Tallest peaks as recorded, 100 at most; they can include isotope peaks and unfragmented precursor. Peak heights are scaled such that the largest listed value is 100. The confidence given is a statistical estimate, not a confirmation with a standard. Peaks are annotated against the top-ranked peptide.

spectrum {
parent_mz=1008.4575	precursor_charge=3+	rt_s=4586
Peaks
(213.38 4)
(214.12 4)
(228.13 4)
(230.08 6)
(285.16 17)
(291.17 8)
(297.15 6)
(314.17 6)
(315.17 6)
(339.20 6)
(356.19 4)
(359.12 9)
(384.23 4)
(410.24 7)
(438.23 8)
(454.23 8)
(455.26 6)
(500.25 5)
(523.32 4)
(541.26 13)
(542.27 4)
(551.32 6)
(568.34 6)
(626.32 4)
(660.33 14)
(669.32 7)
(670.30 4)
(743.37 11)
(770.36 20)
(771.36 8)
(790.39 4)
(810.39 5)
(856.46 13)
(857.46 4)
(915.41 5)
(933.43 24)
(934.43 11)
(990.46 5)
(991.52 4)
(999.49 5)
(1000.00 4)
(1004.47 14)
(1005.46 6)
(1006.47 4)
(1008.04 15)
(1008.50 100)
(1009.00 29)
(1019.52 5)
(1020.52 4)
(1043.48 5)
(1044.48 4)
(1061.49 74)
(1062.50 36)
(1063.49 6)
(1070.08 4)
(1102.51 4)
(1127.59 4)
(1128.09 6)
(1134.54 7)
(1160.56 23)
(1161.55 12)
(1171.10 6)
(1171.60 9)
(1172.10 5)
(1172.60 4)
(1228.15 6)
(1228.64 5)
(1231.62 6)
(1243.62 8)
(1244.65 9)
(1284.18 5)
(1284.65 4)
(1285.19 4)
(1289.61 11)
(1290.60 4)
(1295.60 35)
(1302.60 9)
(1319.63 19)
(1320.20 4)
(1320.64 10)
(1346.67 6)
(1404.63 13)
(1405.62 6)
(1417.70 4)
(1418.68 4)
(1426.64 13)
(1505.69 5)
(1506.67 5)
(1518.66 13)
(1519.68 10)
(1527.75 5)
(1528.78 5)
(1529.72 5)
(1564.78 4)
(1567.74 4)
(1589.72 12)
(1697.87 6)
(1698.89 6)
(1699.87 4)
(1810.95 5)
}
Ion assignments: 291.17 (y3), 454.23 (y4), 541.26 (y5), 669.32 (y6), 770.36 (y7), 933.43 (y8), 1004.47 (y9), 1061.49 (y10), 1160.56 (y11), 1289.61 (y12), 1404.63 (y13), 1518.66 (y14), 314.17 (b3), 500.25 (b4), 743.37 (b6), 856.46 (b7), 1019.52 (b8), 1134.54 (b9), 1319.63 (b11), 1505.69 (b12), 810.39 (b13²⁺), 915.41 (y8-H2O), 1043.48 (y10-H2O), 1302.60 (b11-NH3), 991.52 (a8), 228.13 (int VGA), 230.08 (int DN), 359.12 (int NDE), 542.27 (y5 isotope), 771.36 (y7 isotope), 857.46 (b7 isotope), 934.43 (y8 isotope), 1020.52 (b8 isotope), 1062.50 (y10 isotope), 1320.64 (b11 isotope)
Possible identities:
- AEIWKDIYDNAWNDEVGAYTQSYGSK - secure, 99%
Elemental formula: C136H191N33O46 | Theoretical neutral mass: 3022.3621 Da | Share of listed intensity explained: 44% | Measured neutral mass: 3022.351 Da | Residues the ladder does not order: A1-I3, K5-D6, N10-A11, G24-K26

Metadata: Species: Maribacter sp. MAR_2009_72. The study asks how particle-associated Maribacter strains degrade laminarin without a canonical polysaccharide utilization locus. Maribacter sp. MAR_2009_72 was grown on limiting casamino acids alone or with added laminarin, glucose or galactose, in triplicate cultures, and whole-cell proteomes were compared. Experimental condition: strain: MAR_2009_72 (DSM 29384); material: cells; medium: HaHa_100V with 0.3 g/L casamino acids; treatment: galactose; dose: 2 g/L; time: harvest at OD600 0.25. For digestion, trypsin was used. The mass spectrometer used was Q Exactive HF, with HCD as the fragmentation method.